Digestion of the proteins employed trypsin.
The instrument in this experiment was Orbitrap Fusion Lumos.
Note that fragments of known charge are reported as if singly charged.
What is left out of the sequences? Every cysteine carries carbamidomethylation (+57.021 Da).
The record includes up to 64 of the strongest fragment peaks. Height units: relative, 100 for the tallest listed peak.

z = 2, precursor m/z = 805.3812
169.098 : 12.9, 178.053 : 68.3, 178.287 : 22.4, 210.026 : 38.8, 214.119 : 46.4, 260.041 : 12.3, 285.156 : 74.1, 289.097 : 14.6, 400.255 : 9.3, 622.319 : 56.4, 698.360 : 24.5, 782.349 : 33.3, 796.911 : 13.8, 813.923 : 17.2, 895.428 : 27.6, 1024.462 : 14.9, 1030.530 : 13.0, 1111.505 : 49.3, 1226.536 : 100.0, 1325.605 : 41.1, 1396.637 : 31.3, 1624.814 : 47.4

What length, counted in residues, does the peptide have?
14 residues long.

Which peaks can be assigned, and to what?
622.32: y5, 782.35: y6 +C, 895.43: y7 +L, 1111.51: y9 +SE, 1226.54: y10 +D, 1325.61: y11 +V, 1396.64: y12 +A, 214.12: b2 +VN, 285.16: b3 +A

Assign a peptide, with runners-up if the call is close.
  VNAVDSELCPTNYK	confident, 99%